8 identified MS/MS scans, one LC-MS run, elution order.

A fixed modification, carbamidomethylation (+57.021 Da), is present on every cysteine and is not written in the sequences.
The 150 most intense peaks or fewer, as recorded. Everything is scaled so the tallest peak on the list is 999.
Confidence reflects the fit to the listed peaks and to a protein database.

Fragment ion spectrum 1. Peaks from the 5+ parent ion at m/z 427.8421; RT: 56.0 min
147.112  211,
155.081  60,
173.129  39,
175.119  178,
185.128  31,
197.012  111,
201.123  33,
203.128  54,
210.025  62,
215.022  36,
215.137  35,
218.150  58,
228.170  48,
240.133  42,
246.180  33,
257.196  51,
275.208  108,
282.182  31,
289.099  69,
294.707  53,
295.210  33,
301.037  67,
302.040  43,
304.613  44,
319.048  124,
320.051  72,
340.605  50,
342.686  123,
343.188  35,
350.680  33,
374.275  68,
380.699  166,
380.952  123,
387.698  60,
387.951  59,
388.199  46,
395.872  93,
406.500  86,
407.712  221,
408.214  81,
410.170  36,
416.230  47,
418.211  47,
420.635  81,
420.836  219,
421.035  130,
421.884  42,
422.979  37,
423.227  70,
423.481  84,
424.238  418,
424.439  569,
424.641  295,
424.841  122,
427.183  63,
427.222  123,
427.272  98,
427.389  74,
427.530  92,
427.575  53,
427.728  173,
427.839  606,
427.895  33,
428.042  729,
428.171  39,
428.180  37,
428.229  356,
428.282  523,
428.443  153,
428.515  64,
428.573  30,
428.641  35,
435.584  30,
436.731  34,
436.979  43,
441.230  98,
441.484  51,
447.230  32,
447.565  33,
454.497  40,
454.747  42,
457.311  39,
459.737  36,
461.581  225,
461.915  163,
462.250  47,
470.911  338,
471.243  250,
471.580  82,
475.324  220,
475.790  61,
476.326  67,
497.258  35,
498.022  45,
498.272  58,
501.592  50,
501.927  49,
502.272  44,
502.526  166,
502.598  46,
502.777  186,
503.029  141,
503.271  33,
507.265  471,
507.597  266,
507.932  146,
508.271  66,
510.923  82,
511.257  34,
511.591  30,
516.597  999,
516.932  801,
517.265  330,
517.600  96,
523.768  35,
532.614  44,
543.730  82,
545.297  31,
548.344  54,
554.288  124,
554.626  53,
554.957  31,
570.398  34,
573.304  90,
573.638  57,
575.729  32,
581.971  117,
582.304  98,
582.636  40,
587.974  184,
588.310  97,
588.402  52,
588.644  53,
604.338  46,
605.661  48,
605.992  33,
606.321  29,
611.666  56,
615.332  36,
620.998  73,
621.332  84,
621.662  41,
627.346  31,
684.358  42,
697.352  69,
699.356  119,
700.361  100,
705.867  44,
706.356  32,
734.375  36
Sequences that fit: {"RAVSREDSQRPGAHLTVKK": "confident, 99%"}
Matched peaks:
147.11,y1
155.08,int. PG
173.13,int. TV-CO
201.12,int. TV
215.14,int. LT
228.17,int. VK
257.20,y2-H2O
275.21,y2
294.71,y5++
295.21,y5++ M+1
374.28,y3
395.87,b10+++
407.71,b7++
408.21,b7++ M+1
424.24,precursor-H2O^5
424.44,precursor-NH3^5
424.64,precursor-NH3^5 M+1
424.84,precursor-NH3^5 M+2
427.84,precursor^5
428.04,precursor^5 M+1
447.23,b12+++
447.57,b12+++ M+1
457.31,y4-H2O
470.91,b13+++
471.24,b13+++ M+1
471.58,b13+++ M+2
475.32,y4
475.79,y9++
476.33,y4 M+1
516.60,b14+++
516.93,b14+++ M+1
517.27,b14+++ M+2
517.60,b14+++ M+3
554.29,b15+++
554.63,b15+++ M+1
554.96,b15+++ M+2
570.40,y5-H2O
587.97,b16+++
588.31,b16+++ M+1
588.40,y5
588.64,b16+++ M+2
621.00,b17+++
621.33,b17+++ M+1
621.66,b17+++ M+2
697.35,b13-NH3++
705.87,b13++

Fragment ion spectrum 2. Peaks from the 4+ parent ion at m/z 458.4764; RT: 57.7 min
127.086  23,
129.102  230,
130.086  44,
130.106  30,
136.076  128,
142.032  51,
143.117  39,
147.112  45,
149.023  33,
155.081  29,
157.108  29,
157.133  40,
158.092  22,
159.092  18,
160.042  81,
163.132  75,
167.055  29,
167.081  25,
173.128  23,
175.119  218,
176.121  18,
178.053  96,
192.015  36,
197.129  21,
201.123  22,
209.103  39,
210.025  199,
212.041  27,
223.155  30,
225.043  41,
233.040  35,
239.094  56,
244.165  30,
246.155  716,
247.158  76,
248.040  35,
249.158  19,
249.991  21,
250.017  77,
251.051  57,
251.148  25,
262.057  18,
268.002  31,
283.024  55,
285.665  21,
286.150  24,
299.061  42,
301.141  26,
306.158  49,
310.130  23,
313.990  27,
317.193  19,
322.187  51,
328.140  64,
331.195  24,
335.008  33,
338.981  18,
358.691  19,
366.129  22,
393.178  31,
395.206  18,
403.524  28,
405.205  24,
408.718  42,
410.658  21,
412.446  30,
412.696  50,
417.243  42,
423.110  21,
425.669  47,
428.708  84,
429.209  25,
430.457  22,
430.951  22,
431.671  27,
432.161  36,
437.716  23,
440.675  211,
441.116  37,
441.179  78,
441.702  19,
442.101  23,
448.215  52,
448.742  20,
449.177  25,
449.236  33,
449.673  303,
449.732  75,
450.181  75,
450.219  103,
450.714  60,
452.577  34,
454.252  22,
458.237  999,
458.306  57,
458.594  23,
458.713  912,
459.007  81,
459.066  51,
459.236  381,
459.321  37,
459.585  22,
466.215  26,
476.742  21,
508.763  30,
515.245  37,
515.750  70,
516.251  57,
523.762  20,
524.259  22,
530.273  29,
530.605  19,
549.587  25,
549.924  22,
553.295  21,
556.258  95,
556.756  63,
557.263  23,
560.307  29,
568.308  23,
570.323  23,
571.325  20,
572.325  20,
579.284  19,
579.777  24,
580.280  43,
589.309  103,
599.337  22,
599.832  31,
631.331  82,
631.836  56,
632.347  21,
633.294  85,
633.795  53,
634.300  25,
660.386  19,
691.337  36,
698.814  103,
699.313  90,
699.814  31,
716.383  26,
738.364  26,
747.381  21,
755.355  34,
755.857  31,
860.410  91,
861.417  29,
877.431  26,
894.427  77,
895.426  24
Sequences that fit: {"IAHIMGPPDRCEHAAR": "confident, 99%"}
Matched peaks:
157.11,y1-H2O
157.13,a2
158.09,y1-NH3
175.12,y1
176.12,y1 M+1
246.16,y2
247.16,y2 M+1
317.19,y3
322.19,b3
403.52,y10+++
412.45,y14++++
412.70,y14++++ M+1
441.70,y7-NH3++
450.22,y7++
454.25,y4
466.22,y12+++
549.59,y14+++
549.92,y14+++ M+1
556.26,y9++
556.76,y9++ M+1
633.29,y11++
633.80,y11++ M+1
634.30,y11++ M+2
698.81,y12++
699.31,y12++ M+1
699.81,y12++ M+2
755.36,y13++
755.86,y13++ M+1

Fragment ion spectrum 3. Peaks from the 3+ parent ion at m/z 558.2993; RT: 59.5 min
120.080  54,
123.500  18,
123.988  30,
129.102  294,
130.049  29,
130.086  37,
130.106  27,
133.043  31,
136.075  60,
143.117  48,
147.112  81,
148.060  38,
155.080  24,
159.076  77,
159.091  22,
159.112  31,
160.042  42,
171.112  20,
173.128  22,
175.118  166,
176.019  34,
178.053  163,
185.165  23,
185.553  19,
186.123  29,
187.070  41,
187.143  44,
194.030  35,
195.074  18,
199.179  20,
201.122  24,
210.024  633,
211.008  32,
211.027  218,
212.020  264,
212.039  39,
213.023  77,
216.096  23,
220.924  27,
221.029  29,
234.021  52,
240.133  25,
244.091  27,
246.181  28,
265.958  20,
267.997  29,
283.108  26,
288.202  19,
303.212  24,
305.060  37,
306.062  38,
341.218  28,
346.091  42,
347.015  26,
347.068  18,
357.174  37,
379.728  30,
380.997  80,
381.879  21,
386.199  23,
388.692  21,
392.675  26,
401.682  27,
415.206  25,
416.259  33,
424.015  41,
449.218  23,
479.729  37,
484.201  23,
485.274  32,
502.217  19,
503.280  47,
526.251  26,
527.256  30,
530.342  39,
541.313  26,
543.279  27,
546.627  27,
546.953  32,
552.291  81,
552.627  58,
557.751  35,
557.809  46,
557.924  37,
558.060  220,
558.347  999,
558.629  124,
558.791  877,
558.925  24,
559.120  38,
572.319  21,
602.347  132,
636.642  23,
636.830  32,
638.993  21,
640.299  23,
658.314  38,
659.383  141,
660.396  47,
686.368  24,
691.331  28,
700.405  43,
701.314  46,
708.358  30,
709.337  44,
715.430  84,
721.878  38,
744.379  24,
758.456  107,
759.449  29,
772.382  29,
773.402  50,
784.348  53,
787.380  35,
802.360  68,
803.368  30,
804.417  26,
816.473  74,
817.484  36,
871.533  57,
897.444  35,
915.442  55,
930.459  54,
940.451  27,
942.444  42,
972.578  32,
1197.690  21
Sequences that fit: {"KEEDQATLVEQVKR": "confident, 99%"}
Matched peaks:
175.12,y1
240.13,b2-H2O
303.21,y2
379.73,y6++
392.68,b7-H2O++
401.68,b7++
449.22,b8-H2O++
484.20,b4-H2O
502.22,b4
530.34,y4
552.29,precursor-H2O+++
552.63,precursor-H2O+++ M+1
659.38,y5
701.31,b6
758.46,y6
784.35,b7-H2O
802.36,b7
803.37,b7 M+1
871.53,y7
897.44,b8-H2O
915.44,b8
972.58,y8

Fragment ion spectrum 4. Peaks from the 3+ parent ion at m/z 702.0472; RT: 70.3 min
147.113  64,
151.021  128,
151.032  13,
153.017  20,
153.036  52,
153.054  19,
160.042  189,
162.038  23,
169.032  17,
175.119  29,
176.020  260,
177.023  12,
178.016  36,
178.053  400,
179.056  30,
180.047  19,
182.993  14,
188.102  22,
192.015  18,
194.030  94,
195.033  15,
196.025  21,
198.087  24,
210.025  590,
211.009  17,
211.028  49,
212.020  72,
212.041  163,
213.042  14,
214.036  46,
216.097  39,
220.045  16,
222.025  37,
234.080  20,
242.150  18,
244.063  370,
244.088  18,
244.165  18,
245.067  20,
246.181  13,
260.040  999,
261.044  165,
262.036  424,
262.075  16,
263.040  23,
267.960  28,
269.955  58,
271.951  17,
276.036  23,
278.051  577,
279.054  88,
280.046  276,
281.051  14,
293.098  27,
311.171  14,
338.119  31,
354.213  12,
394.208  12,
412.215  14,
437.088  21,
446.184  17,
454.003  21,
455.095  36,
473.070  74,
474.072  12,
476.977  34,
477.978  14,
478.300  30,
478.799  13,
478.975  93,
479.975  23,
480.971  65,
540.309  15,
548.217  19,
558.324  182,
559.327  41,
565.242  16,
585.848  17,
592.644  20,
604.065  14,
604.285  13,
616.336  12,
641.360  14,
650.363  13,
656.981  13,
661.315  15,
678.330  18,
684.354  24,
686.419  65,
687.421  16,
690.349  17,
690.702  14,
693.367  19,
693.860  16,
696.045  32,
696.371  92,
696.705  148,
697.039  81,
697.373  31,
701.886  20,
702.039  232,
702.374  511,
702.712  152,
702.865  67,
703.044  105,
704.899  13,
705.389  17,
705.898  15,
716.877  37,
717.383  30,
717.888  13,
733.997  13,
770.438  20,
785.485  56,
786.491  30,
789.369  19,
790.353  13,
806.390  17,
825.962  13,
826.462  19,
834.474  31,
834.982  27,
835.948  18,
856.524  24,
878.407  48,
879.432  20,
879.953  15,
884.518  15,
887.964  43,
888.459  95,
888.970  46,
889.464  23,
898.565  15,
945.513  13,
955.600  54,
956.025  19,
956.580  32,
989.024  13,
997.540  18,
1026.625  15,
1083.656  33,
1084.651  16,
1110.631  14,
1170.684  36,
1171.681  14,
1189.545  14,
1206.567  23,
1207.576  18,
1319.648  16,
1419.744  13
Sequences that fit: {"VSKISLVDLAGSERADSTGAK": "probable, 90%"}
Matched peaks:
147.11,y1
394.21,y8-H2O++
478.30,b9++
478.80,b9++ M+1
585.85,b12++
641.36,b13-H2O++
650.36,b13++
696.05,precursor-H2O+++
696.37,precursor-NH3+++
696.71,precursor-NH3+++ M+1
697.04,precursor-NH3+++ M+2
697.37,precursor-NH3+++ M+3
955.60,b9
1026.63,b10
1083.66,b11
1084.65,b11 M+1
1170.68,b12
1171.68,b12 M+1

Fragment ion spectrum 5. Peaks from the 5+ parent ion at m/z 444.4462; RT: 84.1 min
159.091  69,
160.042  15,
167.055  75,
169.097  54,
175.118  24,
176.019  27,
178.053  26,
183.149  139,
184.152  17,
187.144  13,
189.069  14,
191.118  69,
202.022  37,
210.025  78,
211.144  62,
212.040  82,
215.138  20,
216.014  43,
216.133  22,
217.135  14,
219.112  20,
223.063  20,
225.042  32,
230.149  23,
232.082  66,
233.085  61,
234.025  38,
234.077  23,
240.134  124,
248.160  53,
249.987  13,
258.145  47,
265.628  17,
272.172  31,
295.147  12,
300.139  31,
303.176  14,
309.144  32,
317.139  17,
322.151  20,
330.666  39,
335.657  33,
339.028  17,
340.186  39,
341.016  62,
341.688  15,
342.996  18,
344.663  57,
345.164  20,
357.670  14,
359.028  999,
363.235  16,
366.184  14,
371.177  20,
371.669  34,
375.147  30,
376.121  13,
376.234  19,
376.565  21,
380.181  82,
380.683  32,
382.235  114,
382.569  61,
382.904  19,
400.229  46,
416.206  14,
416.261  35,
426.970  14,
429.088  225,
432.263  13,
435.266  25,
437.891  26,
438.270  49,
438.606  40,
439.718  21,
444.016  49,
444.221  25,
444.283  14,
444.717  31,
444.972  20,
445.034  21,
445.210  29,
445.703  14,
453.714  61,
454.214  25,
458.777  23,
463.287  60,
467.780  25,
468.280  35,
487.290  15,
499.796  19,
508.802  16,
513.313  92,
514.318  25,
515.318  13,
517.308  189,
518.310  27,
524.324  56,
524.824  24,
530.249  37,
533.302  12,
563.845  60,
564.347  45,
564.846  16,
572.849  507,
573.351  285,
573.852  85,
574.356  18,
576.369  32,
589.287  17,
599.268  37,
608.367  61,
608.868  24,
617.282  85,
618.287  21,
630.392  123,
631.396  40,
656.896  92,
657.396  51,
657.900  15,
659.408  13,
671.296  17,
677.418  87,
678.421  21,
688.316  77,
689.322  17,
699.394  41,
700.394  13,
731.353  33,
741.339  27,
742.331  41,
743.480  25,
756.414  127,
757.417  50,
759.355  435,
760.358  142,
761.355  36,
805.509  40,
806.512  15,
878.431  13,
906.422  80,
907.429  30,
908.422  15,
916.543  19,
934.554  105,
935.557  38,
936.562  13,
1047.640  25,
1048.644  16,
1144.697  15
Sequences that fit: {"CRVNSAAFPAPIEKTISKTK": "confident, 99%"}
Matched peaks:
169.10,int. PA
183.15,int. PI-CO
184.15,int. PI-CO M+1
187.14,int. TI-CO
191.12,int. AF-CO
211.14,int. PI
215.14,int. TI
216.13,int. SK
219.11,int. AF
230.15,y2-H2O
240.13,int. EK-H2O
248.16,y2
258.15,int. EK
265.63,b4++
300.14,b5-H2O++
309.14,b5++
317.14,b2
335.66,b6-H2O++
340.19,int. PIE
344.66,b6++
345.16,b6++ M+1
371.18,b7-H2O++
371.67,b7-NH3++
380.18,b7++
380.68,b7++ M+1
382.24,y10+++
382.57,y10+++ M+1
382.90,y10+++ M+2
416.21,b3
453.71,b8++
454.21,b8++ M+1
458.78,y8-H2O++
463.29,y4
467.78,y8++
468.28,int. PIEK
487.29,y13+++
524.32,y9++
524.82,y9++ M+1
530.25,b4
563.85,y10-H2O++
564.35,y10-H2O++ M+1
564.85,y10-H2O++ M+2
572.85,y10++
573.35,y10++ M+1
573.85,y10++ M+2
574.36,y10++ M+3
576.37,y5
589.29,a5
599.27,b5-H2O
608.37,y11++
608.87,y11++ M+1
617.28,b5
618.29,b5 M+1
656.90,y12++
657.40,y12++ M+1
657.90,y12++ M+2
659.41,y6-H2O
671.30,b6-NH3
677.42,y6
678.42,y6 M+1
688.32,b6
689.32,b6 M+1
741.34,b7-H2O
742.33,b7-NH3
759.36,b7
760.36,b7 M+1
761.36,b7 M+2
805.51,y7
806.51,y7 M+1
878.43,a8
906.42,b8
907.43,b8 M+1
916.54,y8-H2O
934.55,y8
935.56,y8 M+1
936.56,y8 M+2
1047.64,y9
1048.64,y9 M+1
1144.70,y10

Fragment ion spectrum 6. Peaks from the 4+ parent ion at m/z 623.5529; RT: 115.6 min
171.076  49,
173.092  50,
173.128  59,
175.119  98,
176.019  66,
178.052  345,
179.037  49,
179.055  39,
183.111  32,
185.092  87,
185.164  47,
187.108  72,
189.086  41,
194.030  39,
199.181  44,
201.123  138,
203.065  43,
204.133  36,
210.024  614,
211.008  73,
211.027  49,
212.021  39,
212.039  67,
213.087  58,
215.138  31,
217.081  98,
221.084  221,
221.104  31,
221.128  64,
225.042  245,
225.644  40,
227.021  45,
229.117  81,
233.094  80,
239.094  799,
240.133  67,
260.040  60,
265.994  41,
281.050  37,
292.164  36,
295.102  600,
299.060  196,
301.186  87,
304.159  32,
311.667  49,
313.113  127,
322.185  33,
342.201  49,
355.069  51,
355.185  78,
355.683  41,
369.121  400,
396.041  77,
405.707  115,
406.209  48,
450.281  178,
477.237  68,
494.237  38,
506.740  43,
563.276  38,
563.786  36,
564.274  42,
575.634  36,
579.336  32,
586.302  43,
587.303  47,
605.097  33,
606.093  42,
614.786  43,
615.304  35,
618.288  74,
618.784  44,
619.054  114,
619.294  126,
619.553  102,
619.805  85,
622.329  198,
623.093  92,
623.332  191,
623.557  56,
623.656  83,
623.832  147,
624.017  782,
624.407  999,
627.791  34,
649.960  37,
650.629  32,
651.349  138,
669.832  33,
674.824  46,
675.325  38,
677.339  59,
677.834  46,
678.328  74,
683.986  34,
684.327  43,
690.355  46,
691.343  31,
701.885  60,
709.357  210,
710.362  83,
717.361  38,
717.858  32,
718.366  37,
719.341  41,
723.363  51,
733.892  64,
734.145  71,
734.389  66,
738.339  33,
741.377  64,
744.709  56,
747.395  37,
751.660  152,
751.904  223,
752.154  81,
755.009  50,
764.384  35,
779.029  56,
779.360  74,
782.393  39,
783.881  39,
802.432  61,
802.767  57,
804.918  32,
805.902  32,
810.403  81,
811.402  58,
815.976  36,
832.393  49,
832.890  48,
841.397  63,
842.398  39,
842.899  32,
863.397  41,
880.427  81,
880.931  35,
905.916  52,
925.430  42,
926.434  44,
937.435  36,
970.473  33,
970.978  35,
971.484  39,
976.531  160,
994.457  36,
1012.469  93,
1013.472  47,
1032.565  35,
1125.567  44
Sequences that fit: {"EMYKTDLEKDIISDTSGDFRK": "probable, 90%"}
Matched peaks:
225.64,y3++
233.09,a2
311.67,y5++
355.19,y6++
355.68,y6++ M+1
405.71,y7++
406.21,y7++ M+1
450.28,y3
506.74,y9++
563.28,y10++
618.29,b10-H2O++
618.78,b10-H2O++ M+1
619.05,precursor-H2O++++
619.29,precursor-NH3++++
674.82,b11-H2O++
675.33,b11-H2O++ M+1
677.34,y12++
691.34,y6-H2O
709.36,y6
710.36,y6 M+1
741.38,y13++
783.88,b13++
805.90,y14++
810.40,y7
811.40,y7 M+1
832.39,b14-H2O++
832.89,b14-H2O++ M+1
841.40,b14++
863.40,b7-H2O
925.43,y8
926.43,b16-H2O++
970.47,y17++
970.98,y17++ M+1
971.48,y17++ M+2
994.46,y9-H2O
1012.47,y9
1013.47,y9 M+1
1125.57,y10

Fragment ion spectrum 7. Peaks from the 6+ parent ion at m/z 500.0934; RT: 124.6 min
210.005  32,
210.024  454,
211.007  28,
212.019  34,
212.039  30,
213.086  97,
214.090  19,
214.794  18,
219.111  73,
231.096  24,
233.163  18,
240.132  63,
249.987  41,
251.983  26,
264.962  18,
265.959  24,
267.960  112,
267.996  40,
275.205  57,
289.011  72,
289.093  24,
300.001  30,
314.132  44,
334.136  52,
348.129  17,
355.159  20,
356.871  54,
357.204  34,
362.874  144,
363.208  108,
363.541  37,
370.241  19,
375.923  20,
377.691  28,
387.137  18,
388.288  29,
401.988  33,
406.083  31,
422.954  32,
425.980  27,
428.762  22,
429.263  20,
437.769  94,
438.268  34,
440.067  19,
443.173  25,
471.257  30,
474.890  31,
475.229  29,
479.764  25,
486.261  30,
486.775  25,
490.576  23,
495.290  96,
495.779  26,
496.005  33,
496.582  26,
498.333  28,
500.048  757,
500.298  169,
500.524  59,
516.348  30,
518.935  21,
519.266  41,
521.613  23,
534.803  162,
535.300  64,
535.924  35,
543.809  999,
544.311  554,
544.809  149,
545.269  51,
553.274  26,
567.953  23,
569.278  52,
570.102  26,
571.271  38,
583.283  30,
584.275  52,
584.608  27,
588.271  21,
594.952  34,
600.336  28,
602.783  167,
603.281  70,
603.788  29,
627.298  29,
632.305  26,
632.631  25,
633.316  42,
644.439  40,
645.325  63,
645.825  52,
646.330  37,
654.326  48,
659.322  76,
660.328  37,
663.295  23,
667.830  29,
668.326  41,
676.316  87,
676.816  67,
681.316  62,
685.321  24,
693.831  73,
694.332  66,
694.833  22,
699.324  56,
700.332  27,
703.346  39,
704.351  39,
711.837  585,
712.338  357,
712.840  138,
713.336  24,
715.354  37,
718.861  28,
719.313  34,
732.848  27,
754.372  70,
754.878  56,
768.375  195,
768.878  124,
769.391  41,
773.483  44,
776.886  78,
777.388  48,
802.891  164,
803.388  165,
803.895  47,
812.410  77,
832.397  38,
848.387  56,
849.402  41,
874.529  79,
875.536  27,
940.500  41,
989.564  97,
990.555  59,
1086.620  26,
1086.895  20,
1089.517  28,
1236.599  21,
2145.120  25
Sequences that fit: {"AFDEKLFTFHADICTLPDTEKQIKK": "confident, 98%"}
Matched peaks:
213.09,int. PD
214.09,int. PD M+1
219.11,b2
231.10,int. TE
275.21,y2
314.13,int. PDT
334.14,b3
362.87,y9+++
363.21,y9+++ M+1
363.54,y9+++ M+2
370.24,int. KQI
388.29,y3
428.76,y7-H2O++
429.26,y7-H2O++ M+1
437.77,y7++
438.27,y7++ M+1
443.17,int. PDTE
474.89,b12+++
475.23,b12+++ M+1
486.78,y8-NH3++
495.29,y8++
498.33,y4-H2O
516.35,y4
534.80,y9-H2O++
535.30,y9-H2O++ M+1
543.81,y9++
544.31,y9++ M+1
544.81,y9++ M+2
571.27,int. PDTEK
644.44,y5
645.33,b11-H2O++
645.83,b11-H2O++ M+1
646.33,b11-H2O++ M+2
654.33,b11++
699.32,int. PDTEKQ
700.33,int. PDTEKQ M+1
711.84,b12++
712.34,b12++ M+1
712.84,b12++ M+2
713.34,b12++ M+3
768.38,b13++
768.88,b13++ M+1
773.48,y6
848.39,b14++
874.53,y7
875.54,y7 M+1
989.56,y8
1086.62,y9
1236.60,b10
2145.12,y18

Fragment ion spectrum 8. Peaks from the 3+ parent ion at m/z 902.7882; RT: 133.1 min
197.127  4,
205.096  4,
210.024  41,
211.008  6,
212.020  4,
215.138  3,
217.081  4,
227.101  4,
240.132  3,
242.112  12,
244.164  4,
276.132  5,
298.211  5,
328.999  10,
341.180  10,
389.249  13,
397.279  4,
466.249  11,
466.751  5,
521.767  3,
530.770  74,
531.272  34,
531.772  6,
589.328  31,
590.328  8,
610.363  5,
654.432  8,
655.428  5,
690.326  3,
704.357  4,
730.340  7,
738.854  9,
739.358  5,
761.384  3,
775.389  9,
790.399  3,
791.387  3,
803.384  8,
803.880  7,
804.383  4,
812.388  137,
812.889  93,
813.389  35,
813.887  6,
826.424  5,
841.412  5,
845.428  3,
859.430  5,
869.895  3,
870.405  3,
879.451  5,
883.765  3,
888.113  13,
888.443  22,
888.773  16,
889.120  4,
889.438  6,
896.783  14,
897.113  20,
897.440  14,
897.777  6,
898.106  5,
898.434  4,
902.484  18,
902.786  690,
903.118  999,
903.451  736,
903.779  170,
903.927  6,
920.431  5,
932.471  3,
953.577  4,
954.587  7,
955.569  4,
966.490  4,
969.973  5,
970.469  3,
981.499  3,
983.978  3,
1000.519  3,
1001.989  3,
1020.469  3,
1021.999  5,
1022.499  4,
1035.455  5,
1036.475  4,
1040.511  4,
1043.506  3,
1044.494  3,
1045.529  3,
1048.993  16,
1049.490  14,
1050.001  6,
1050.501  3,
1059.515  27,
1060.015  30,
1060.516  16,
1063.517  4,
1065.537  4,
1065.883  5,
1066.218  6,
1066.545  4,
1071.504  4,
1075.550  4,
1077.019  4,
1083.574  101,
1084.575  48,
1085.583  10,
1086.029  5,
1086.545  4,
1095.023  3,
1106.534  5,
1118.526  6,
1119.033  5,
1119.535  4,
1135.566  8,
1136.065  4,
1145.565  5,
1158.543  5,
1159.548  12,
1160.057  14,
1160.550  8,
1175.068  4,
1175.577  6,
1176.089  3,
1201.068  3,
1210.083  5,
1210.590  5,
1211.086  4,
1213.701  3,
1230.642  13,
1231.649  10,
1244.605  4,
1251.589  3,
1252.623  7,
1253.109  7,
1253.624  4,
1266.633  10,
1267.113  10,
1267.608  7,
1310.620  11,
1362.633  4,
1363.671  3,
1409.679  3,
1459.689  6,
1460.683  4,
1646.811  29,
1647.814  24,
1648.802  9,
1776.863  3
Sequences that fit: {"[Acetyl]-AQVLRGTVTDFPGFDERADAETLR": "confident, 99%"}
Matched peaks:
197.13,int. TL-H2O
205.10,int. GF
215.14,int. TL
217.08,int. TD
242.11,b2
341.18,b3
389.25,y3
466.25,y8++
466.75,y8++ M+1
521.77,y9-H2O++
530.77,y9++
531.27,y9++ M+1
531.77,y9++ M+2
589.33,y5
590.33,y5 M+1
610.36,b5
690.33,y12++
704.36,y6
730.34,y13-NH3++
738.85,y13++
739.36,y13++ M+1
775.39,y7
803.38,y14-H2O++
803.88,y14-H2O++ M+1
804.38,y14-H2O++ M+2
812.39,y14++
812.89,y14++ M+1
813.39,y14++ M+2
813.89,y14++ M+3
869.90,y15++
896.78,precursor-H2O+++
897.11,precursor-H2O+++ M+1
897.44,precursor-H2O+++ M+2
897.78,precursor-H2O+++ M+3
902.79,precursor+++
903.12,precursor+++ M+1
903.45,precursor+++ M+2
903.78,precursor+++ M+3
920.43,y16++
966.49,b17++
1020.47,y18++
1043.51,y9-NH3
1048.99,y19++
1049.49,y19++ M+1
1059.52,b19++
1060.02,b19++ M+1
1060.52,b19++ M+2
1083.57,b10
1084.58,b10 M+1
1085.58,b10 M+2
1086.03,b20-H2O++
1095.02,b20++
1118.53,y20-NH3++
1119.03,y20-NH3++ M+1
1119.54,y20-NH3++ M+2
1158.54,y10-NH3
1159.55,b21++
1160.06,b21++ M+1
1160.55,b21++ M+2
1175.07,y21-NH3++
1175.58,y21-NH3++ M+1
1201.07,b22-H2O++
1210.08,b22++
1210.59,b22++ M+1
1211.09,b22++ M+2
1230.64,b11
1231.65,b11 M+1
1362.63,y12-NH3
1459.69,y13-NH3
1460.68,y13-NH3 M+1
1646.81,b15
1647.81,b15 M+1

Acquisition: Species in the dataset: Homo sapiens and Mus musculus. The peptides result from digestion with trypsin. Recorded on Q Exactive.